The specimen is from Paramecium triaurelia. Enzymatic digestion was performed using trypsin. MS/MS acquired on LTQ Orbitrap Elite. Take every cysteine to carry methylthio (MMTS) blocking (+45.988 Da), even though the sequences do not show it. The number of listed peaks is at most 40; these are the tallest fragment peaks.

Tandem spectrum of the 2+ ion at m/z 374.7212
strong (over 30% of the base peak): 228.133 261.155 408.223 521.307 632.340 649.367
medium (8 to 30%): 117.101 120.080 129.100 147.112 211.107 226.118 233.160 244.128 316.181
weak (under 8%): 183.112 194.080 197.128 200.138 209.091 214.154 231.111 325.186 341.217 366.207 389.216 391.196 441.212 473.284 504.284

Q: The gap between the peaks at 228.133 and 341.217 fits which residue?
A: Observed 113.084, residue mass 113.084, matched to leucine or isoleucine (L/I).

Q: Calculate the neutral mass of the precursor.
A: First m/z − 1.00728, then × 2: 747.428 Da.

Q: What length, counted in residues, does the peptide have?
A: The peptide is 8 residues long.

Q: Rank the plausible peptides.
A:
1. VGAIFGKG | 98%

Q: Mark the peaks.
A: 120.080 -> imm F | 129.100 -> a2 | 200.138 -> a3 | 228.133 -> b3 | 244.128 -> y3-NH3 | 261.155 -> y3 | 325.186 -> y7++ | 341.217 -> b4 | 366.207 -> precursor-NH3++ | 389.216 -> GAIF internal | 391.196 -> y4-NH3 | 408.223 -> y4 | 504.284 -> y5-NH3 | 521.307 -> y5 | 632.340 -> y7-NH3 | 649.367 -> y7